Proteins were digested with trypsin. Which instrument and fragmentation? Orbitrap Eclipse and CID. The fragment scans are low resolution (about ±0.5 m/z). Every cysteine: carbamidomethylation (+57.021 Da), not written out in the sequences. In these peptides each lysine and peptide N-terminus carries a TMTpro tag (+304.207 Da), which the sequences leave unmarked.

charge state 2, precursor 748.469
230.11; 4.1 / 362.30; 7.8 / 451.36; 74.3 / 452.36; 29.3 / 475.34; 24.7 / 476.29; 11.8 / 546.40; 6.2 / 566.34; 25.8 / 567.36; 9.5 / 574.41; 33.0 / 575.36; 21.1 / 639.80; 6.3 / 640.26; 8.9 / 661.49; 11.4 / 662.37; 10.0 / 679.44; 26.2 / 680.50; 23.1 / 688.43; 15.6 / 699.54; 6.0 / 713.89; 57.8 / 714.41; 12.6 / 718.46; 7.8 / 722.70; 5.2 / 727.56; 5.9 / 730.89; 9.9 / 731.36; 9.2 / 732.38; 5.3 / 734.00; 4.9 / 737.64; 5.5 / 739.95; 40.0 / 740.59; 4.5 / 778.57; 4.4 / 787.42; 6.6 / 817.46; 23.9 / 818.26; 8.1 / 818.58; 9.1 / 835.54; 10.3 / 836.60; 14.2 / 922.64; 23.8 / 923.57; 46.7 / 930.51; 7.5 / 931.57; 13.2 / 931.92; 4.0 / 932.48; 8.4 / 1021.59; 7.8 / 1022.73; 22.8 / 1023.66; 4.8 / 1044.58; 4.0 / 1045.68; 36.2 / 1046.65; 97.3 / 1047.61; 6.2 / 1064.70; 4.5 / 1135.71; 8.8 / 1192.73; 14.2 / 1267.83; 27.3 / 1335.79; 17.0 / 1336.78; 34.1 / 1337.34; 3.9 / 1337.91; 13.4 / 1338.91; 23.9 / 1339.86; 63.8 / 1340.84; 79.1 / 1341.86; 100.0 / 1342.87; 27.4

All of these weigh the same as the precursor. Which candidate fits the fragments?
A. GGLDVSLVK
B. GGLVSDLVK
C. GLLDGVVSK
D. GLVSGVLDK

D - GLVSGVLDK.

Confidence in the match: 0.99
Fragment annotation:
y1: 451.36
y2: 566.34
y3: 679.44
y4: 778.57
y5: 835.54
y6: 922.64
y7: 1021.59
b1: 362.30
b2: 475.34
b3: 574.41
b4: 661.49
b5: 718.46
b6: 817.46
b7: 930.51
b8: 1045.68
a3: 546.40
prec-H2O++: 739.95
y1 isotope: 452.36
y2 isotope: 567.36
b6 isotope: 818.26